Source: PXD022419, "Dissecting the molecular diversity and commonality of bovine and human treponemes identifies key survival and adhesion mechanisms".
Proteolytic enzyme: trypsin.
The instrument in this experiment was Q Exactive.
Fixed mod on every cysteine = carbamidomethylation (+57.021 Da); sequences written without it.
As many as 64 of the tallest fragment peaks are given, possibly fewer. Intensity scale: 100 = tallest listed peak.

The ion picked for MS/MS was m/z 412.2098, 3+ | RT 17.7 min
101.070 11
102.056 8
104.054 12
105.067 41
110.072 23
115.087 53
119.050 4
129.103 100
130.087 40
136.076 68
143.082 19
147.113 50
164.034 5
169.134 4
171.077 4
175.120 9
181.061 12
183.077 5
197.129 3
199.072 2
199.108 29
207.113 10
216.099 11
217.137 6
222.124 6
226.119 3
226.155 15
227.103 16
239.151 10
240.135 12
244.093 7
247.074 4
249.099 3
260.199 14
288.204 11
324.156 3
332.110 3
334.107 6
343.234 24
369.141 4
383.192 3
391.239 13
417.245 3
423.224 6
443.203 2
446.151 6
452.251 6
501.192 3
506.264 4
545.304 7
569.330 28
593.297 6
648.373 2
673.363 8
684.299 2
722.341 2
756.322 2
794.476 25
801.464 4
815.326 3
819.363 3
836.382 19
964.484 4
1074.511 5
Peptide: AAQKNESDMIK, probability 99%
Elemental formula: C50H87N15O19S
Theoretical neutral mass: 1233.6023 Da
Mass error: +4.2 ppm
Intensity explained: 45%
Cleavages seen: 9 of 10
Observed mass: 1233.608 Da
Order taken from the database: none
Fragment ions: imm Q 101.070, imm E 102.056, imm M 104.054, a2 115.087, y1-H2O 129.103, y1-NH3 130.087, b2 143.082, y1 147.113, y2 260.199, int(ESD) 332.110, int(SDM) 334.107, y3 391.239, int(NESD) 446.151, y4 506.264, y5 593.297, y6 722.341, y7-NH3 819.363, y7 836.382, y8 964.484, y9-H2O 1074.511